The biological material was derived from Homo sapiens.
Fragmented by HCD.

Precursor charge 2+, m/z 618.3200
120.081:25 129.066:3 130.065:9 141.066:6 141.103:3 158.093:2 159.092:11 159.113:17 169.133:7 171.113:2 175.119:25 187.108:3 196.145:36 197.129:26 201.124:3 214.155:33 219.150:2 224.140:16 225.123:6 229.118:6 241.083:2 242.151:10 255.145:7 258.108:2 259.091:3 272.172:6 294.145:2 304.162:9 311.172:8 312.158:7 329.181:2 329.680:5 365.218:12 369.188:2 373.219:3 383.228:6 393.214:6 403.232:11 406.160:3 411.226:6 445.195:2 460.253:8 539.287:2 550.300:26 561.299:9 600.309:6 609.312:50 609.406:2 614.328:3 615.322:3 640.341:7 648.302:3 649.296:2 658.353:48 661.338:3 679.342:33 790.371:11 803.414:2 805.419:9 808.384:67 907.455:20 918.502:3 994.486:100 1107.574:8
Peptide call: QLSVEEFVER (secure)
PTMs: none | Chemical formula: C54H86N14O19 | Theoretical neutral mass: 1234.6194 Da | Precursor mass error: +4.9 ppm | Matched intensity: 67% | Stretches of unproven order: none
Explained peaks: imm F 120.081, y1-NH3+ 158.093, internal SV-CO 159.113, y1+ 175.119, internal SV 187.108, internal LS 201.124, a2+ 214.155, b2-H2O+ 224.140, b2-NH3+ 225.123, internal VE 229.118, internal EE-H2O 241.083, b2+ 242.151, internal EE 259.091, y2+ 304.162, b3-H2O+ 311.172, b3-NH3+ 312.158, b3+ 329.181, y3+ 403.232, internal EEF 406.160, b4-NH3+ 411.226, internal SVEE 445.195, b5-H2O+ 539.287, y4+ 550.300, precursor-H2O++ 609.312, y5-H2O+ 661.338, y5+ 679.342, y6-H2O+ 790.371, y6+ 808.384, y7+ 907.455, y8+ 994.486, y9+ 1107.574